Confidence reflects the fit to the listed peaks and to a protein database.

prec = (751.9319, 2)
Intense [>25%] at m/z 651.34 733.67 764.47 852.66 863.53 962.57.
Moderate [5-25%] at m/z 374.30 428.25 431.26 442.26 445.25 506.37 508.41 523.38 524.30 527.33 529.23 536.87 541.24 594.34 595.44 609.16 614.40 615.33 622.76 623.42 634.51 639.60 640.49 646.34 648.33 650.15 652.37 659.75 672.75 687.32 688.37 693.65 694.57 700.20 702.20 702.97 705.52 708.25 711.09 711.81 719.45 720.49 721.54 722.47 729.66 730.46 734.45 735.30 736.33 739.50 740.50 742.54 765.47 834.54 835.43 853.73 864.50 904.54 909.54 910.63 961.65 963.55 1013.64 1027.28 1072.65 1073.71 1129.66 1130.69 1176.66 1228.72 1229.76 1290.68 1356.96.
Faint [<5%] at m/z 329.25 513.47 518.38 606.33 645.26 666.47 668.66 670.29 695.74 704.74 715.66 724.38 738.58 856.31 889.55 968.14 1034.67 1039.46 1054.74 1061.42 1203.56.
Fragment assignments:
y3 +VQK 374.30
y4 +G 431.26
y5 +Y 594.34
y6 +G 651.34
y7 +I 764.47
y8 +V 863.53
y9 +V 962.57
y11 +DV 1176.66
y12 +N 1290.68
b4 442.26
b5 +V 541.24
b6 +V 640.49
b7 +V 739.50
b8 +I 852.66
b9 +G 909.54
b10 +Y 1072.65
b11 +G 1129.66
b12 +V 1228.72
b5-H2O 523.38
b5-NH3 524.30
b6-NH3 623.42
b7-NH3 722.47
b8-H2O 834.54
b8-NH3 835.43
y5 iso1 595.44
y6 iso1 652.37
b7 iso1 740.50
y7 iso1 765.47
b8 iso1 853.73
y8 iso1 864.50
b9 iso1 910.63
y9 iso1 963.55
b10 iso1 1073.71
b11 iso1 1130.69
b12 iso1 1229.76
Proposed sequence: VLNDVVVIGYGVQK (99%)
Modifications: none
Calculated monoisotopic mass: 1501.8504 Da
Share of listed intensity explained: 59%
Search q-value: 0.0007

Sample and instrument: Digestion of the proteins employed trypsin. Recorded with CID fragmentation (instrument: LTQ Orbitrap Velos). The fragment scans are low resolution (about ±0.5 m/z).